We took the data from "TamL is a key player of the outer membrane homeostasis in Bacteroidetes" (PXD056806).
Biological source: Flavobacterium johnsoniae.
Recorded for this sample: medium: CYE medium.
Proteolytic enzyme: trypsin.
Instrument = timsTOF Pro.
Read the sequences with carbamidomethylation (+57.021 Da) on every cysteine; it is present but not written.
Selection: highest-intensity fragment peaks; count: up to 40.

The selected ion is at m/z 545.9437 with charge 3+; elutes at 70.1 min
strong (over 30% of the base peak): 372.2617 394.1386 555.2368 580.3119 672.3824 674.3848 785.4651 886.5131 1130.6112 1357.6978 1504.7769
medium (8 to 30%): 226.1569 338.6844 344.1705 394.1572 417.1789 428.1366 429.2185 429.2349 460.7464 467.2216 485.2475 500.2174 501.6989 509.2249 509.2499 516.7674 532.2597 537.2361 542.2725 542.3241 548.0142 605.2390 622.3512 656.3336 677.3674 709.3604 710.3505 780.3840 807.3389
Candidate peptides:
1) MFDLNETINWKPK [99%]
Modifications: none; Theoretical neutral mass: 1634.8127 Da; Bond coverage: 7 of 12; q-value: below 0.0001; Protein: Isoleucine--tRNA ligase (ileS, A0A1M5S454); Position in protein: 482-494; Organism: Flavobacterium johnsoniae; Measured neutral mass: 1634.809 Da; Order not shown by the fragments: L4-E6, N9-W10, K11-K13
Explained peaks: y2-H2O (226.1569) | y3 (372.2617) | b3 (394.1386) | y5 (672.3824) | y6 (785.4651) | y7 (886.5131) | y11 (1357.6978) | y12 (1504.7769)